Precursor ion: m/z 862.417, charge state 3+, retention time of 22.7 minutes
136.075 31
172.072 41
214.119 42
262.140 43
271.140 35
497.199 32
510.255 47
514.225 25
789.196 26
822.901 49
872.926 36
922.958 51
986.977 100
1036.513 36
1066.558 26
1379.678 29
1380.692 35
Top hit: VNGNEVEVTYTNAEGEQKITFDK, probability 0.90
Formula: C111H173N29O42
Monoisotopic mass: 2584.2293 Da
Matched intensity: 78%
Cleavages seen: 8 of 22
What each peak is:
* 262.14 = y2
* 510.26 = y4
* 1379.68 = y12
* 872.93 = y15++
* 986.98 = y17++
* 1036.51 = y18++
* 214.12 = b2
* 271.14 = b3
* 514.23 = b5
* 497.20 = b5-NH3
* 172.07 = int(NG)
* 136.08 = Imm-Y
* 1380.69 = y12 isotope

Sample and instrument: Sample details: material: biological traces on historical clothing; extract: SDS-PAGE single band, trypsin digest. The sample was digested using trypsin. Mass spectrometer: Orbitrap Astral.